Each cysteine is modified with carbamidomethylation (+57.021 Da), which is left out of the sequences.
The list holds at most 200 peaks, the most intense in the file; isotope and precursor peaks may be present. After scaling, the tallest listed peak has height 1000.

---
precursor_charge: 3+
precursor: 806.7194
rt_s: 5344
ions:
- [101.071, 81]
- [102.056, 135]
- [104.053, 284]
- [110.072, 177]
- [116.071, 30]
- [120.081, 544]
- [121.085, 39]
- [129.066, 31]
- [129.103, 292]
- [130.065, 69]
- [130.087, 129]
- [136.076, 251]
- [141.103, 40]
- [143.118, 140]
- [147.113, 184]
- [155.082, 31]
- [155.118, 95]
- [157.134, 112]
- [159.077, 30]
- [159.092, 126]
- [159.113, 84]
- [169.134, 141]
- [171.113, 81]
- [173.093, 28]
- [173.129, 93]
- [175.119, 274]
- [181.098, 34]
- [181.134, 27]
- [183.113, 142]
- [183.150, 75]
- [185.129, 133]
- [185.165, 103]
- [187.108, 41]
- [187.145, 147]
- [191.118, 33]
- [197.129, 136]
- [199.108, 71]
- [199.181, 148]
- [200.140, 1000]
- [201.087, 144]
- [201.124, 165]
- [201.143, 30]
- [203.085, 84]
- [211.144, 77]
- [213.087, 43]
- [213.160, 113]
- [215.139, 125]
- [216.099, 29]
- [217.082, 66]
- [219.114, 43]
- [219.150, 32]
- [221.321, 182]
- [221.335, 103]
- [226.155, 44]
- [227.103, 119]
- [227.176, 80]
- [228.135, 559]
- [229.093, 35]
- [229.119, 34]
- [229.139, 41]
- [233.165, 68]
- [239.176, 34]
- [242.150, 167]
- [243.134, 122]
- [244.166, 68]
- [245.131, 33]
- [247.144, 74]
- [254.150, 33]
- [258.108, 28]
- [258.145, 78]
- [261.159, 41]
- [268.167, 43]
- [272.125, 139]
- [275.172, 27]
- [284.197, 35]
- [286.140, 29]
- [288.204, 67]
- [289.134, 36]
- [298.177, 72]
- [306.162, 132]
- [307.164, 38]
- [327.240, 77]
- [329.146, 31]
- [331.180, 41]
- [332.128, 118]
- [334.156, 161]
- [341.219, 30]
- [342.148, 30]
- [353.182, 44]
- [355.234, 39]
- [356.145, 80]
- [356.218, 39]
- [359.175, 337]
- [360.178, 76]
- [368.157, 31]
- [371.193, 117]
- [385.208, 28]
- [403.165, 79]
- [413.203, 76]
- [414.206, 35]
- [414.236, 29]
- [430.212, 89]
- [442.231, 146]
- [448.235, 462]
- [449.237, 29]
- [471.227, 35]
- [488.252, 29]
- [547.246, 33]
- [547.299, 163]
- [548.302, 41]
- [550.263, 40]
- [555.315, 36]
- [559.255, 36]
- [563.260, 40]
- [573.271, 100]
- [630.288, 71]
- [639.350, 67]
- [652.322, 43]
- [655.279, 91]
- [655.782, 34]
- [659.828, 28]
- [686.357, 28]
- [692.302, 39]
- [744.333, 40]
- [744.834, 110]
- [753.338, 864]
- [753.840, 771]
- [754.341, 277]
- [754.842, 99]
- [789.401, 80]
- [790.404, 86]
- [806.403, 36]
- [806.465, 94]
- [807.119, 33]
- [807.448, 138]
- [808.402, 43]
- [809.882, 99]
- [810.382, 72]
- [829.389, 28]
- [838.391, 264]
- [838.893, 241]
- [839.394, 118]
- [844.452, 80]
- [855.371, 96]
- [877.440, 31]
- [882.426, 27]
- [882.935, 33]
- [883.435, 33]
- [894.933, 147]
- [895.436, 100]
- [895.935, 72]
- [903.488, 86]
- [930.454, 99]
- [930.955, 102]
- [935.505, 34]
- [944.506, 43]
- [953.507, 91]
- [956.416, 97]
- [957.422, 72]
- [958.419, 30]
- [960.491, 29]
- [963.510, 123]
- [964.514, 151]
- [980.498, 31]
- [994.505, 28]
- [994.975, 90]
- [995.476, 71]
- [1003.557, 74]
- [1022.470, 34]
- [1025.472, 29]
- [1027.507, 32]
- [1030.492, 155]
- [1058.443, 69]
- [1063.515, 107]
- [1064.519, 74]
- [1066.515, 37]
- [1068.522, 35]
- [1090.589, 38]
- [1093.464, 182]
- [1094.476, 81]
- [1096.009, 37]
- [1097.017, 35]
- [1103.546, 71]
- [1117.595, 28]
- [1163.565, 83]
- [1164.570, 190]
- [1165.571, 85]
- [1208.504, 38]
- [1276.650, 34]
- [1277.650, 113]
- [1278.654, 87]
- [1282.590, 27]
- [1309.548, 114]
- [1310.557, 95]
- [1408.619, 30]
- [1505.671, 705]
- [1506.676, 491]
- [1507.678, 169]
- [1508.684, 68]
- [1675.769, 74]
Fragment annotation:
m/z 288.20: y2 +RL
m/z 448.24: y3 +C
m/z 563.26: y4 +D
m/z 692.30: y5 +E
m/z 855.37: y6 +Y
m/z 956.42: y7 +T
m/z 1093.46: y8 +H
m/z 547.25: y8++
m/z 1208.50: y9 +D
m/z 1309.55: y10 +T
m/z 655.28: y10++
m/z 1408.62: y11 +V
m/z 1505.67: y12 +P
m/z 753.34: y12++
m/z 809.88: y13++ +I
m/z 1675.77: y14 +G
m/z 838.39: y14++
m/z 894.93: y15++ +L
m/z 930.45: y16++ +A
m/z 994.98: y17++ +E
m/z 1030.49: y18++ +A
m/z 1096.01: y19++ +M
m/z 228.14: b2 +NL
m/z 359.18: b3 +M
m/z 430.21: b4 +A
m/z 559.26: b5 +E
m/z 630.29: b6 +A
m/z 744.33: y12-H2O++
m/z 829.39: y14-H2O++
m/z 342.15: b3-NH3
m/z 200.14: a2
m/z 331.18: a3
m/z 143.12: internal-LG-CO
m/z 157.13: internal-AL-CO
m/z 169.13: internal-PV-CO
m/z 171.11: internal-LG
m/z 173.09: internal-AE-CO
m/z 173.13: internal-VT-CO
m/z 183.11: internal-VT-H2O
m/z 183.15: internal-IP-CO
m/z 185.13: internal-AL
m/z 197.13: internal-PV
m/z 201.09: internal-AE
m/z 201.12: internal-VT
m/z 203.09: internal-MA
m/z 211.14: internal-IP
m/z 217.08: internal-TD
m/z 242.15: internal-ALG
m/z 245.13: internal-LM
m/z 268.17: internal-GIP
m/z 272.13: internal-AEA
m/z 284.20: internal-LGI
m/z 298.18: internal-PVT
m/z 332.13: internal-MAE
m/z 355.23: internal-ALGI
m/z 371.19: internal-EALG
m/z 385.21: internal-AEAL
m/z 403.17: internal-MAEA
m/z 413.20: internal-PVTD
m/z 550.26: internal-PVTDH
m/z 102.06: E immonium
m/z 104.05: M immonium
m/z 110.07: H immonium
m/z 136.08: Y immonium
m/z 201.14: a2 isotope
m/z 229.14: b2 isotope
m/z 360.18: b3 isotope
m/z 414.21: internal-PVTD isotope
m/z 449.24: y3 isotope
m/z 655.78: y10++ isotope
m/z 753.84: y12++ isotope
m/z 754.34: y12++ 2nd isotope
m/z 754.84: y12++ 3rd isotope
m/z 810.38: y13++ isotope
m/z 838.89: y14++ isotope
m/z 839.39: y14++ 2nd isotope
m/z 895.44: y15++ isotope
m/z 895.94: y15++ 2nd isotope
m/z 930.96: y16++ isotope
m/z 957.42: y7 isotope
m/z 958.42: y7 2nd isotope
m/z 995.48: y17++ isotope
m/z 1094.48: y8 isotope
m/z 1310.56: y10 isotope
m/z 1506.68: y12 isotope
m/z 1507.68: y12 2nd isotope
m/z 1508.68: y12 3rd isotope
Ranking:
1) NLMAEALGIPVTDHTYEDCRL (confidence 99%)
Modifications: only the fixed ones; Molecular formula: C103H164N28O35S2; Error: +0.3 ppm; Intensity explained: 60%; Backbone bonds with an ion: 18 of 20; Organism: Homo sapiens; Residues the ladder does not order: N1-L2, R20-L21

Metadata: The sample analysed here came from Homo sapiens. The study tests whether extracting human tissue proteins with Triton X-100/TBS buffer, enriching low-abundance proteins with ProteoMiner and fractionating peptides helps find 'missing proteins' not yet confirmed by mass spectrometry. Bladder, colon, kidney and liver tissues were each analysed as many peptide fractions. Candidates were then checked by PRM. Experimental condition: material: bladder tissue; method: LC-MS/MS, Q Exactive HF. Fragment ions were generated by HCD.